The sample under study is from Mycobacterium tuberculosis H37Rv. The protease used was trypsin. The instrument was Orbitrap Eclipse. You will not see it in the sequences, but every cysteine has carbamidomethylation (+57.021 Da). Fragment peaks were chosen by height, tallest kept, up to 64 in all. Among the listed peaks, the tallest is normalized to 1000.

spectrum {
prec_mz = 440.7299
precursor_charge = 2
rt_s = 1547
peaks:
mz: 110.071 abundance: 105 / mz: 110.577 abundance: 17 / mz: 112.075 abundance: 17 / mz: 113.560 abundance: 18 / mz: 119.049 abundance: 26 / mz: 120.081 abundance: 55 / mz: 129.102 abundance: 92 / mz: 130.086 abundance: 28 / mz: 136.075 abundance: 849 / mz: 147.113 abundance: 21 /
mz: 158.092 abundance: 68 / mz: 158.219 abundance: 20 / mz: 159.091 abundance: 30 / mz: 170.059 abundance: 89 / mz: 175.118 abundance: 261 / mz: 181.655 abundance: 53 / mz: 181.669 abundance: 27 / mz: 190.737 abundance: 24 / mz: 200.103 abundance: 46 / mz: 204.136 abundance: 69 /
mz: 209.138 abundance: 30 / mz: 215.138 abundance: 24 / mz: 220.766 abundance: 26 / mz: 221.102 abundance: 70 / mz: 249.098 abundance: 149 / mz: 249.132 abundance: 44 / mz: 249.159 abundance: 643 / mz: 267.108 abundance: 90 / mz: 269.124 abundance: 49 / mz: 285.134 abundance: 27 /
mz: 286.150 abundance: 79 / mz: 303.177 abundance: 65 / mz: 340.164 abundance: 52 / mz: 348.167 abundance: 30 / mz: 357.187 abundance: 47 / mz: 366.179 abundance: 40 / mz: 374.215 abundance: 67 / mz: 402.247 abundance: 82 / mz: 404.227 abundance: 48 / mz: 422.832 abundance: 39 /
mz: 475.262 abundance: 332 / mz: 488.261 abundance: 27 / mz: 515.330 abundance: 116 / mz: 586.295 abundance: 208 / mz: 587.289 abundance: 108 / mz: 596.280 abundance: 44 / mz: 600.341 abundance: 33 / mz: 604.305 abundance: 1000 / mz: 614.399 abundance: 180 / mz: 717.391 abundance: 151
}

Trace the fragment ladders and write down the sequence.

The precursor ion at m/z 440.7299 carries charge 2+, so its neutral mass is 879.445 Da.

y ions: C-terminus first, starting mass water plus a proton (19.018):
y1 175.118: +156.100 = R
y2 303.177: +128.059 = Q
y3 374.215: +71.038 = A
y4 475.262: +101.047 = T
y5 604.305: +129.043 = E
y6 717.391: +113.086 = L/I
From the final y ion to the full peptide (MH+): 163.06 = Y

So the match is YIETAQR, and its mass works out to 879.445 Da. Caveat: nothing in these steps tells L from I.

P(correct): 0.99
Peak labels:
  136.075 imm(Y)
  158.092 y(1)-NH3+
  175.118 y(1)+
  200.103 int(AQ)
  249.159 a(2)+
  286.150 y(2)-NH3+
  303.177 y(2)+
  357.187 y(3)-NH3+
  374.215 y(3)+
  475.262 y(4)+
  586.295 y(5)-H2O+
  604.305 y(5)+
  717.391 y(6)+